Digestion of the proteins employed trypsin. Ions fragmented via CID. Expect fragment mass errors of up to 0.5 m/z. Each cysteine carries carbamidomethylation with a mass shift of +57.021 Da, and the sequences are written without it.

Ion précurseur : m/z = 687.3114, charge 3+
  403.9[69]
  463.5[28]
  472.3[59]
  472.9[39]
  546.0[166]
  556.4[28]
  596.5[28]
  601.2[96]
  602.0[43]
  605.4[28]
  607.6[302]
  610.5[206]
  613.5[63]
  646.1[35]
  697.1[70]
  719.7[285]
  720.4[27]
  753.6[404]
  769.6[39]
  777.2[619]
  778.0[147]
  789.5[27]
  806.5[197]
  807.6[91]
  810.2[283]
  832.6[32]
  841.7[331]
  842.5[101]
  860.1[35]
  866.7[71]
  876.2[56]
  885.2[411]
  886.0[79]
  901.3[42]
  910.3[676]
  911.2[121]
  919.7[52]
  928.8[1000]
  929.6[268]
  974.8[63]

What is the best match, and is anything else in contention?
GFSSEDFAEFHPGGSLGYR
Reliability: 0.99

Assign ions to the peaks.
928.8,y17^2
777.2,y14^2 or b15^2
885.2,y16^2
841.7,y15^2
719.7,y13^2
610.5,y11^2
806.5,y8
546.0,y10^2
601.2,y11-H2O^2
807.6,y8+i
403.9,y8^2
472.3,y9^2
646.1,y12^2

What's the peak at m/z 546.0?
m/z 546.0, ion y10^2, the last 10 residues (FHPGGSLGYR), charge 2+.